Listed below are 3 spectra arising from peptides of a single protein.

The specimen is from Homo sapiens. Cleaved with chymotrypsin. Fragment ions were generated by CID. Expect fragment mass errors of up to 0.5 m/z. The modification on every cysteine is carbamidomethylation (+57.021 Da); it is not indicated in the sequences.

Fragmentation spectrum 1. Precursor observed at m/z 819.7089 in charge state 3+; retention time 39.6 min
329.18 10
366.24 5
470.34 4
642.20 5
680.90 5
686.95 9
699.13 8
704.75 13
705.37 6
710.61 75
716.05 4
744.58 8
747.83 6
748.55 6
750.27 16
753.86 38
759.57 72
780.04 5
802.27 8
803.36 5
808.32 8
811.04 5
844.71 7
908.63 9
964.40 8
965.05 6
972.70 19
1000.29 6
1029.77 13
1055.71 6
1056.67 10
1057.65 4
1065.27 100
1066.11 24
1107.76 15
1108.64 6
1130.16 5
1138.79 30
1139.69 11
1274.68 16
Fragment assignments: 329.18 -> y2, 642.20 -> y5, 964.40 -> y16²⁺, 1000.29 -> y17²⁺, 1107.76 -> y19²⁺, 716.05 -> b13²⁺, 780.04 -> b14²⁺, 844.71 -> b15²⁺, 908.63 -> b16²⁺, 972.70 -> b17²⁺, 1029.77 -> b18²⁺, 686.95 -> b18³⁺, 1065.27 -> b19²⁺, 710.61 -> b19³⁺, 1138.79 -> b20²⁺, 808.32 -> b8-H2O, 750.27 -> y12-H2O²⁺ or y12-NH3²⁺
Likeliest peptide: NESQAPKADNNFNKEQQNAFY (secure, 99%)

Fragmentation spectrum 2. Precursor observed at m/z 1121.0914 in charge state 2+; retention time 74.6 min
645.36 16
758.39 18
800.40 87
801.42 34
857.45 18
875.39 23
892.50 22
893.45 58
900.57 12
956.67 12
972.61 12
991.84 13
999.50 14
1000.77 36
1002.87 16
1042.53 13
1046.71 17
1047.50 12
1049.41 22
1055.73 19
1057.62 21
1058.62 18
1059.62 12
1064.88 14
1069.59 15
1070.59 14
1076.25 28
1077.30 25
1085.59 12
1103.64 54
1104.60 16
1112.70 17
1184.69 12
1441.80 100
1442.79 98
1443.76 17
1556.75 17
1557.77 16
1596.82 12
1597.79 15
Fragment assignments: 645.36 -> y6, 758.39 -> y7, 857.45 -> y8, 1042.53 -> y10, 1441.80 -> y14, 1556.75 -> y15, 900.57 -> y17²⁺, 1000.77 -> y19²⁺, 800.40 -> b7, 1596.82 -> b15, 1055.73 -> b20²⁺ or y20-H2O²⁺, 801.42 -> b7 13C, 1442.79 -> y14 13C, 1557.77 -> y15 13C
Likeliest peptide: IQSLKDDPSQSANVLGEAQKL (secure, 99%)

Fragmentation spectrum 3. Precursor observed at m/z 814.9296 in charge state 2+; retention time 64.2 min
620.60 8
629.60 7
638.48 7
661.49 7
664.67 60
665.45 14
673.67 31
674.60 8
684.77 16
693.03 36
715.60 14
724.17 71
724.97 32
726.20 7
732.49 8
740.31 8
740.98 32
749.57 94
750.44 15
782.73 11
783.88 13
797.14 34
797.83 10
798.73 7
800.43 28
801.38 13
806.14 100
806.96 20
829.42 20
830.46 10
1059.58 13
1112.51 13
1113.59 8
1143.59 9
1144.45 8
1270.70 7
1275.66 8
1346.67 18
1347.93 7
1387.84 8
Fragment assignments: 732.49 -> y7, 829.42 -> y8, 1059.58 -> y10, 1387.84 -> y13, 800.43 -> b7, 1112.51 -> b10, 1270.70 -> b12, 693.03 -> b13²⁺, 749.57 -> b14²⁺ or y14-H2O²⁺, 806.14 -> precursor-H2O²⁺, 801.38 -> b7 13C, 830.46 -> y8 13C, 1113.59 -> b10 13C
Likeliest peptide: IQSLKDDPSQSANLL (secure, 99%)

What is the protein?
Immunoglobulin G-binding protein A (spa, P38507, Staphylococcus aureus).

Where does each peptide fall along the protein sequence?
IQSLKDDPSQSANVLGEAQKL (65-85), NESQAPKADNNFNKEQQNAFY (147-167), IQSLKDDPSQSANLL (184-198).

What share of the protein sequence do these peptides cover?
The covered part amounts to 57 of 508 residues (11%).